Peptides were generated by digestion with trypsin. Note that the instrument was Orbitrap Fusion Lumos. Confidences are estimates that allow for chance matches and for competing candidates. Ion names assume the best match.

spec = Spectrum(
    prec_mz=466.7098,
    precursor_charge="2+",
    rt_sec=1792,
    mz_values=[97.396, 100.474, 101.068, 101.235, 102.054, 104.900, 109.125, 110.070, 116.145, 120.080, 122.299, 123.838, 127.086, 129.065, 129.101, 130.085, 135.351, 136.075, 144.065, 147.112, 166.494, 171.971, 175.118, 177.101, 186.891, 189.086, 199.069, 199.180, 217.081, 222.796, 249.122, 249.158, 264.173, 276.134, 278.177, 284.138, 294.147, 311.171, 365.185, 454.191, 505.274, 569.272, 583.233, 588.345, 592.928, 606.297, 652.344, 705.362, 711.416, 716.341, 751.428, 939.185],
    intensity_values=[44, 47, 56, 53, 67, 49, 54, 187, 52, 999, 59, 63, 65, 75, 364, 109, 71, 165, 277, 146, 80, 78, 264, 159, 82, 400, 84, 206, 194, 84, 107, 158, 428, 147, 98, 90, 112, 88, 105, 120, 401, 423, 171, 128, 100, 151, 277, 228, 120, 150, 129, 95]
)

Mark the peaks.
147.112 (y1 +K) | 294.147 (y2 +M[Oxidation]) | 365.185 (y3 +A) | 569.272 (y5 +GF) | 716.341 (y6 +F) | 217.081 (b2 +DT) | 129.101 (y1-H2O) | 130.085 (y1-NH3) | 276.134 (y2-H2O) | 505.274 (y5-CH4SO) | 652.344 (y6-CH4SO) | 199.069 (b2-H2O) | 189.086 (a2) | 120.080 (F immonium)

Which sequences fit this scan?
* DTFGFAM[Oxidation]K, 99%

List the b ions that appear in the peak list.
b2.

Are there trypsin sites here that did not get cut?
The peptide contains none.

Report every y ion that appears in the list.
y1, y2, y3, y5 and y6.

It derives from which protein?
Nicotinamide phosphoribosyltransferase (Fjoh_0745, A5FLZ1), residues 396 to 403.